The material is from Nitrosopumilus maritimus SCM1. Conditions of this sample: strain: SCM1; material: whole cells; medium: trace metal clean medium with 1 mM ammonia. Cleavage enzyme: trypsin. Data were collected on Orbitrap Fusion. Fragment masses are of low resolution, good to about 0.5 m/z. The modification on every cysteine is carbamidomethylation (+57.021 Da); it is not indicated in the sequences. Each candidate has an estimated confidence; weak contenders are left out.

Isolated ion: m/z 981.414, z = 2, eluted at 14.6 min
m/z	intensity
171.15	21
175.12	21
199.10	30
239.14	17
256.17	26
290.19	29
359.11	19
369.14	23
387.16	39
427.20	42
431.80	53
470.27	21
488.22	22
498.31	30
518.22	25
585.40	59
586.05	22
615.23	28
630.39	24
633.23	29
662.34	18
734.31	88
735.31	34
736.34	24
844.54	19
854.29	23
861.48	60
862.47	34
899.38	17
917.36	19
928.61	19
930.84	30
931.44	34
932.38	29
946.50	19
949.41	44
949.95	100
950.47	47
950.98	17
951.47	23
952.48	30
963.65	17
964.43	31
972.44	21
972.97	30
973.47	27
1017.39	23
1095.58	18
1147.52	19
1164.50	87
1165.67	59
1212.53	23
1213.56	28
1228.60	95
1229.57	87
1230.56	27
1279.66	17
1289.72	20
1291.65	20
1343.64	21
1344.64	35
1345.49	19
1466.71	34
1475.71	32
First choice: TPGMTMDPDGM[Oxidation]NISAHDR, 0.99
Theoretical neutral mass: 1960.8077 Da
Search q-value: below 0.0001
Taxon: Nitrosopumilus maritimus
Fragment assignments:
171.15	21	a(2)
175.12	21	y(1)
199.10	30	b(2)
239.14	17	b(3)-NH3
256.17	26	b(3)
290.19	29	y(2)
359.11	19	a(4)
369.14	23	b(4)-H2O
387.16	39	b(4)
427.20	42	y(3)
431.80	53	?
470.27	21	b(5)-H2O
488.22	22	b(5)
498.31	30	y(4)
518.22	25	?
585.40	59	y(5)
586.05	22	?
615.23	28	?
630.39	24	?
633.23	29	?
662.34	18	?
734.31	88	b(7)
735.31	34	b(7) iso1
736.34	24	?
844.54	19	?
854.29	23	?
861.48	60	?
862.47	34	?
899.38	17	?
917.36	19	?
928.61	19	?
930.84	30	y(17)²⁺
931.44	34	?
932.38	29	?
946.50	19	b(9)
949.41	44	?
949.95	100	?
950.47	47	?
950.98	17	?
951.47	23	?
952.48	30	?
963.65	17	?
964.43	31	?
972.44	21	parent-H2O²⁺
972.97	30	?
973.47	27	?
1017.39	23	?
1095.58	18	?
1147.52	19	?
1164.50	87	?
1165.67	59	?
1212.53	23	?
1213.56	28	?
1228.60	95	y(11)
1229.57	87	y(11) iso1
1230.56	27	?
1279.66	17	?
1289.72	20	?
1291.65	20	?
1343.64	21	y(12)
1344.64	35	?
1345.49	19	?
1466.71	34	?
1475.71	32	?